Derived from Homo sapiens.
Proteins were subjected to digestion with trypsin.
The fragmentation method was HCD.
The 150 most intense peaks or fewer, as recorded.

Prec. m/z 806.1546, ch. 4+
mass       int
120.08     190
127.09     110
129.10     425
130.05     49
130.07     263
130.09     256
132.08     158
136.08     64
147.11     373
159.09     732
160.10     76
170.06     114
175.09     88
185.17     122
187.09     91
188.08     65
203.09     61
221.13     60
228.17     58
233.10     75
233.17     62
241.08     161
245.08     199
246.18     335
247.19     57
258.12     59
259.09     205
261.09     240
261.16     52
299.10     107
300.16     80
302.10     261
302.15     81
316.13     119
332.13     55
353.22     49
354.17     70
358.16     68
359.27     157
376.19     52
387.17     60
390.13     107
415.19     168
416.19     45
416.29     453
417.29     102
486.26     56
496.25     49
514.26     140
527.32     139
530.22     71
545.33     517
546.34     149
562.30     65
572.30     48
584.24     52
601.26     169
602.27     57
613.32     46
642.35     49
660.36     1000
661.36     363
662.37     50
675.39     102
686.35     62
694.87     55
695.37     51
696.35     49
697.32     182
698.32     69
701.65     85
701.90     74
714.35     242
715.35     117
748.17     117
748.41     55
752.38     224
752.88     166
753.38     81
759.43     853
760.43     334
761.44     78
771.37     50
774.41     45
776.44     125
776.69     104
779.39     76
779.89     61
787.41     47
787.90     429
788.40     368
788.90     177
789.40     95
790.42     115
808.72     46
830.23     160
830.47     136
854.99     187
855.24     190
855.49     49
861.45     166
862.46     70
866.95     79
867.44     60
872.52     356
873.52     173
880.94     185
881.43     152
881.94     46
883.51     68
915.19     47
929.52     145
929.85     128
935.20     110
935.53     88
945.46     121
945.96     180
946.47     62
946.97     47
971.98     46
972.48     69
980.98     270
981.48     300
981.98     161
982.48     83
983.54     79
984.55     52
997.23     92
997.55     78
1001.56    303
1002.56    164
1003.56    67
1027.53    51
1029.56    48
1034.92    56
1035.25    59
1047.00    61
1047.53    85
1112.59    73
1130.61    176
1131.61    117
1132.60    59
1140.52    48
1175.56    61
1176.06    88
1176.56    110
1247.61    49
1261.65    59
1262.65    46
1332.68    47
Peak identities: 120.08: Imm-F, 129.10: y1-H2O+, 130.09: y1-NH3+, 147.11: y1+, 159.09: Imm-W, 160.10: Imm-W 13C, 175.09: int(AM-CO), 203.09: int(AM), 228.17: y2-H2O+, 233.10: int(ME-CO), 233.17: int(FL-CO), 241.08: int(EE-H2O), 245.08: int(DE), 246.18: y2+, 247.19: y2+ 13C, 258.12: int(AW), 259.09: int(EE), 261.09: int(ME), 261.16: int(FL), 300.16: int(LDA), 302.10: int(DEG), 316.13: int(WE), 332.13: int(EAM), 359.27: y3+, 376.19: int(FLD), 390.13: int(MEE), 415.19: int(DEGL), 416.19: int(DEGL) 13C, 416.29: y4+, 417.29: y4+ 13C, 527.32: y5-H2O+, 545.33: y5+, 546.34: y5+ 13C, 584.24: b6-NH3+, 601.26: b6+, 602.27: b6+ 13C, 642.35: y6-H2O+, 660.36: y6+, 661.36: y6+ 13C, 662.37: y6+ 13C2, 686.35: b14-NH3++, 694.87: b14++, 695.37: b14++ 13C, 697.32: b7-NH3+, 698.32: b7-NH3+ 13C, 714.35: b7+, 715.35: b7+ 13C, 752.38: b15++, 752.88: b15++ 13C, 753.38: b15++ 13C2, 759.43: y7+, 760.43: y7+ 13C, 761.44: y7+ 13C2, 771.37: b8+, 779.39: b16-NH3++, 779.89: b16-NH3++ 13C, 787.90: b16++, 788.40: b16++ 13C, 788.90: b16++ 13C2, 789.40: b16++ 13C3, 872.52: y8+, 873.52: y8+ 13C, 880.94: b17++, 945.46: b18++, 945.96: b18++ 13C, 946.47: b18++ 13C2, 946.97: b18++ 13C3, 971.98: b19-H2O++, 972.48: b19-NH3++, 980.98: b19++, 981.48: b19++ 13C, 981.98: b19++ 13C2, 982.48: b19++ 13C3, 1001.56: y9+, 1002.56: y9+ 13C, 1003.56: y9+ 13C2, 1027.53: b11+, 1112.59: y10-H2O+, 1130.61: y10+, 1131.61: y10+ 13C, 1175.56: b22++, 1176.06: b22++ 13C, 1176.56: b22++ 13C2, 1261.65: y11+, 1262.65: y11+ 13C, 1332.68: y12+
Putative peptide: DDKGNAIGGKATFLDAWEAMEELVDEGLVK (prob. 99%)
Mods: none | Elemental formula: C141H221N35O49S | Monoisotopic mass: 3220.5598 Da | Precursor mass error: +9.1 ppm | Share of listed intensity explained: 73% | Bond coverage: 20 of 29 | Source protein: Aldo-keto reductase family 1 member B10 (AKR1B10, O60218) | Position in protein: 126-155 | Precursor neutral mass: 3220.589 Da